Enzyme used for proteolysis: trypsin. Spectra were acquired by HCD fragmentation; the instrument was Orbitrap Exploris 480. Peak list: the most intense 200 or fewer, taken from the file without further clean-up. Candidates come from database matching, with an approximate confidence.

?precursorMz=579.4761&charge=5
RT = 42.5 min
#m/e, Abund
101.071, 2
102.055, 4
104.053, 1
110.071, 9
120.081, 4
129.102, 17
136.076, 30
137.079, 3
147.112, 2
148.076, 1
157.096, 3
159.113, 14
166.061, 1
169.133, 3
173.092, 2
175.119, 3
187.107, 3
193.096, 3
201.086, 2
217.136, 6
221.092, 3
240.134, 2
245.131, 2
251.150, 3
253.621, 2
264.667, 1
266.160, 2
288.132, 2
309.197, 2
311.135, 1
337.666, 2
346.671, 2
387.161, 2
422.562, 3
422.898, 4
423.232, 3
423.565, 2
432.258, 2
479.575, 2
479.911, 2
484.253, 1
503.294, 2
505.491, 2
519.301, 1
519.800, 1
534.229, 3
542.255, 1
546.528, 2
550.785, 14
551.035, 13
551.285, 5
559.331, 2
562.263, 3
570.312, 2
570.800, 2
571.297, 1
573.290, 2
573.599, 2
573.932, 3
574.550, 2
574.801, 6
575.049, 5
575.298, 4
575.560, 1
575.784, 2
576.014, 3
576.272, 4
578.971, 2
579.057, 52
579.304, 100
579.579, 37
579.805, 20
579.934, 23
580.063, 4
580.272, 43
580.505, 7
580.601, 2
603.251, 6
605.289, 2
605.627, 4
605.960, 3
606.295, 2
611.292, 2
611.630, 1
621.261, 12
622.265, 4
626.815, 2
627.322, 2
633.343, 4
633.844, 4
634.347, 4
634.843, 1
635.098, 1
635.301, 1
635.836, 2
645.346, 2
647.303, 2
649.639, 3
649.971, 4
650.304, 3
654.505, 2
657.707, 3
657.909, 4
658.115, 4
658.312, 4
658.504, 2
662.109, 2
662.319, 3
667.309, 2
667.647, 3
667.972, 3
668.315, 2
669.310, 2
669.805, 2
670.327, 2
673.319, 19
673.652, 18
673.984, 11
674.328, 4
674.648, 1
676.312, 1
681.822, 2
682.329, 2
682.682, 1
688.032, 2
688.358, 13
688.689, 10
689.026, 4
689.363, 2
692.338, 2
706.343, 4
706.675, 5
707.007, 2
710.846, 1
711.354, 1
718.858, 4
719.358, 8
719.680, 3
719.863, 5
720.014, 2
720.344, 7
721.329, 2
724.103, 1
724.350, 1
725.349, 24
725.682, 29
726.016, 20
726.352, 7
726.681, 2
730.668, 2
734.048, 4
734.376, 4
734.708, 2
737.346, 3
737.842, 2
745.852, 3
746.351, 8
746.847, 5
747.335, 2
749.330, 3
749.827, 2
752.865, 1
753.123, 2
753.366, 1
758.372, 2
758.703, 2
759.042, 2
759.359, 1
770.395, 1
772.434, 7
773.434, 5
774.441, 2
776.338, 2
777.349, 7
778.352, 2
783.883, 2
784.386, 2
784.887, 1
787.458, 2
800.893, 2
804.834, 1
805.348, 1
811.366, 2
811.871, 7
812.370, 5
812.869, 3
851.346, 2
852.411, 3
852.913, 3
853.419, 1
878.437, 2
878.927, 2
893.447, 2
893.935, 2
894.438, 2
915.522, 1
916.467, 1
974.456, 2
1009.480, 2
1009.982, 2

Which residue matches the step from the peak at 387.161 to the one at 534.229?
Gap 147.068: phenylalanine (F), residue mass 147.068.

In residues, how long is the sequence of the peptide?
The peptide has 24 residues.

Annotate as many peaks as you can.
175.119: y(1), 559.331: y(4), 783.883: y(12) 2+, 852.411: y(13) 2+, 611.292: y(14) 3+, 649.639: y(15) 3+, 1009.480: y(16) 2+, 673.319: y(16) 3+, 706.343: y(17) 3+, 725.349: y(18) 3+, 758.372: y(19) 3+, 387.161: b(3), 534.229: b(4), 621.261: b(5), 311.135: b(5) 2+, 777.349: b(7), 710.846: y(11)-H2O 2+, 603.251: b(5)-H2O, 101.071: imm(Q), 102.055: imm(E), 110.071: imm(H), 120.081: imm(F), 611.630: y(14) 3+ isotope, 622.265: b(5) isotope, 649.971: y(15) 3+ isotope, 650.304: y(15) 3+ 2nd isotope, 673.652: y(16) 3+ isotope, 673.984: y(16) 3+ 2nd isotope, 706.675: y(17) 3+ isotope, 707.007: y(17) 3+ 2nd isotope, 711.354: y(11)-H2O 2+ isotope, 725.682: y(18) 3+ isotope, 726.016: y(18) 3+ 2nd isotope, 726.352: y(18) 3+ 3rd isotope, 758.703: y(19) 3+ isotope, 759.042: y(19) 3+ 2nd isotope, 778.352: b(7) isotope, 784.386: y(12) 2+ isotope, 784.887: y(12) 2+ 2nd isotope, 852.913: y(13) 2+ isotope, 853.419: y(13) 2+ 2nd isotope, 1009.982: y(16) 2+ isotope

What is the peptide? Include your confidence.
DRDFSVGVADQHQQEEHQLDQQKR (firm)

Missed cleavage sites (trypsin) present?
The number of missed sites is 2: after R2 and K23.

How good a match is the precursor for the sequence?
Theoretical m/z = 579.4773, thus error = -2.0 ppm.

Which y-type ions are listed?
y1, y4, y12, y13, y14, y15, y16, y17, y18 and y19.

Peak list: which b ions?
b3, b4, b5 and b7.